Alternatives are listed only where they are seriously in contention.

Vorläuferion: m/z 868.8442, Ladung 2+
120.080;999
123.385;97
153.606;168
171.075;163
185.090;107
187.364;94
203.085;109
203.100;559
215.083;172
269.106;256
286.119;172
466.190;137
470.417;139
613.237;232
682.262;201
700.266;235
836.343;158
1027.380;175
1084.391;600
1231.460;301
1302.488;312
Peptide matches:
  HMSQESPDDGFAMTSP (prob. 99%)
Modified residues: none; Mass error: -4.6 ppm; Matched intensity: 78%; Cleavages seen: 8 of 15; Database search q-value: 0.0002; Taxon: Nitrospira moscoviensis; Precursor neutral mass: 1735.674 Da; Residues the ladder does not order: H1-M2, S3-E5, P7-D9, M13-T14, S15-P16
Peak assignments: y2 (203.100) | b2 (269.106) | b5 (613.237) | b6 (700.266) | b9 (1027.380) | b10 (1084.391) | b11 (1231.460) | b12 (1302.488) | y2-H2O (185.090) | b4-H2O (466.190) | b6-H2O (682.262) | int. AM (203.085) | immonium F (120.080)

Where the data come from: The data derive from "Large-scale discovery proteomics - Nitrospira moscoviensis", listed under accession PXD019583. Organism(s): Nitrospira moscoviensis. The sample: run type: fraction series; strain: M-1; genome: NZ_CP011801.1; material: cells; medium: NOB mineral salts medium with nitrite; setting: membrane bioreactor, steady state; extract: soluble protein fraction, high pH reversed-phase fractionated; fraction: high pH fraction 2. Digestion was done with trypsin. Which instrument? Q Exactive.